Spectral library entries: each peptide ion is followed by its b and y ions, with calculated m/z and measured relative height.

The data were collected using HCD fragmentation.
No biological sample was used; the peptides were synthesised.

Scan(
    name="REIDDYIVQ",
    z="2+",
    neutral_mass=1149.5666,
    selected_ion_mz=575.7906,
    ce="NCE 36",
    mz=np.array([147.076,246.145,514.262,629.289,792.352,905.436,1004.505]),
    rel=np.array([89,37,17,98,100,60,12]),
    ann=["y1","y2","b4","b5","b6","b7","b8"]
)

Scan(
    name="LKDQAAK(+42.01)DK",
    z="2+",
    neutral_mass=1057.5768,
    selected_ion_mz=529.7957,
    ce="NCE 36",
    mz=np.array([147.113,242.186,262.140,357.213,432.245,473.254,503.282,574.320,702.378,817.405]),
    rel=np.array([9,16,17,7,26,44,25,26,17,100]),
    ann=["y1","b2","y2","b3","y3","y8++","y4","y5","y6","y7"]
)

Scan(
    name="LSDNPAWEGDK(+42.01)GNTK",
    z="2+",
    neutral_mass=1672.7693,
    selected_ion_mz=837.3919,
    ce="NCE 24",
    mz=np.array([147.113,201.123,248.160,316.150,362.203,419.225,430.193,527.246,538.754,589.330,598.283,622.799,679.820,704.357,737.334,761.379,764.339,780.850,784.362,890.421,913.405,970.427,1076.501,1085.453,1147.538,1244.591,1255.559,1358.634,1426.623,1473.661,1527.671]),
    rel=np.array([4,10,9,9,6,18,45,8,2,20,25,69,19,9,5,80,2,7,23,100,20,1,85,5,24,91,4,6,3,4,1]),
    ann=["y1","b2","y2","b3","y3","y4","b4","b5","y9++","y5","b6","y11++","y12++","y6","y13++","y7","b14++","y14++","b7","y8","b8","b9","y9","b10","y10","y11","b11","y12","b13","y13","b14"]
)

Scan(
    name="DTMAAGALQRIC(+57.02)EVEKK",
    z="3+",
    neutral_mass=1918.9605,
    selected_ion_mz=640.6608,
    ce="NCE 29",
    mz=np.array([147.113,217.082,275.208,348.122,404.250,419.159,490.197,503.319,531.292,547.218,595.322,632.361,651.864,687.382,715.893,751.411,786.930,792.392,852.450]),
    rel=np.array([10,25,13,15,3,15,5,4,2,1,5,2,11,11,76,92,100,2,45]),
    ann=["y1","b2","y2","b3","y3","b4","b5","y4","y8++","b6","y9++","y5","y10++","y11++","y12++","y13++","y14++","y6","y15++"]
)

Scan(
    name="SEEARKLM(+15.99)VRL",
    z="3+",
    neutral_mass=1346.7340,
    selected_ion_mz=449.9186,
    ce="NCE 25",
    mz=np.array([217.082,324.199,346.124,387.271,407.725,466.297,501.816,566.337,630.858,647.391,701.358]),
    rel=np.array([21,2,3,2,4,2,21,100,19,1,3]),
    ann=["b2","y5++","b3","y3","b7++","y7++","y8++","y9++","y10++","y5","b6"]
)

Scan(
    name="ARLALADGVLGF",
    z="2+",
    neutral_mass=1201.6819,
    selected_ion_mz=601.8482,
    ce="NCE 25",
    mz=np.array([166.086,223.108,228.146,336.192,384.722,412.267,434.256,435.260,490.798,519.309,525.351,596.388,607.309,678.346,711.415,768.436,791.430,867.505,980.589,1037.610]),
    rel=np.array([43,65,1,29,3,4,17,2,10,13,10,14,5,6,7,18,2,100,73,20]),
    ann=["y1","y2","b2","y3","b8++","b4","b9++","y4","b10++","b11++","b5","b6","y6","y7","b7","b8","y8","b9","b10","b11"]
)

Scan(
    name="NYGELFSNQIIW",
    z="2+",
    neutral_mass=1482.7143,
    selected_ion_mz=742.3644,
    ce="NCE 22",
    mz=np.array([205.097,278.114,318.181,464.178,577.262,724.330,760.399,811.362,907.467,1053.464,1166.548,1279.632]),
    rel=np.array([100,12,66,9,6,13,5,4,6,49,97,66]),
    ann=["y1","b2","y2","b4","b5","b6","y6","b7","y7","b9","b10","b11"]
)

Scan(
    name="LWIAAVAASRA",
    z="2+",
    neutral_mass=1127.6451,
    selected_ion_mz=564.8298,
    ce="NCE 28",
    mz=np.array([300.171,333.188,404.225,413.255,415.248,475.262,484.292,508.288,520.306,555.329,574.331,645.368,654.397,716.405,725.434,829.489,1015.568]),
    rel=np.array([100,5,17,22,2,36,10,3,3,12,37,44,5,80,2,89,4]),
    ann=["b2","y3","y4","b3","y9++","y5","b4","y10++","b10++","b5","y6","y7","b6","y8","b7","y9","y10"]
)

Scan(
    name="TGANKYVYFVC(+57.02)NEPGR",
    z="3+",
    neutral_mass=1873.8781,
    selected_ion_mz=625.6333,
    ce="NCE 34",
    mz=np.array([159.076,175.119,230.114,232.140,329.193,344.156,366.658,416.193,458.236,472.251,522.761,572.279,635.315,732.309,734.383,766.372,831.378,897.446,978.446,1044.515,1141.510,1143.583,1240.578]),
    rel=np.array([6,16,9,3,55,5,6,1,14,7,1,39,15,100,31,2,40,31,18,19,5,4,2]),
    ann=["b2","y1","b3","y2","y3","b4","y6++","y7++","y4","b5","b9++","y5","b6","y6","b7","y12++","y7","b8","y8","b9","y9","b10","y10"]
)

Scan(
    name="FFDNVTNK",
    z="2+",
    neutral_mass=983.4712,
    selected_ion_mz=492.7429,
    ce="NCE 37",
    mz=np.array([147.113,261.156,295.144,362.203,410.171,461.272,524.214,575.315,690.342,837.410]),
    rel=np.array([24,64,11,100,6,18,4,31,76,35]),
    ann=["y1","y2","b2","y3","b3","y4","b4","y5","y6","y7"]
)

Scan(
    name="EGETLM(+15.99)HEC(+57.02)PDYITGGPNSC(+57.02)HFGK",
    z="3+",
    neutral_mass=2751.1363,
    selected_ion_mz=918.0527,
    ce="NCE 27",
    mz=np.array([147.113,204.134,351.203,473.714,488.262,502.224,530.735,552.210,581.259,637.801,648.292,658.250,719.333,735.324,739.782,796.324,814.340,825.372,846.848,875.358,903.869,905.388,943.383,946.420,969.909,1003.441,1038.439,1060.463,1103.413,1111.956,1161.511,1168.498,1201.478,1274.595,1275.012,1315.493,1437.658,1478.556,1591.640]),
    rel=np.array([5,16,14,22,11,22,27,5,57,11,8,35,14,5,51,14,5,11,11,8,3,3,8,35,5,35,11,81,24,8,100,5,5,22,5,16,5,16,11]),
    ann=["y1","y2","y3","y8++","y4","y9++","y10++","b9++","y11++","y12++","y5","b11++","y13++","y6","b12++","b13++","b7","y15++","b14++","b15++","b16++","y16++","b8","y8","y17++","y9","y18++","y10","b9","y19++","y11","y20++","b21++","y12","b22++","b11","y13","b12","b13"]
)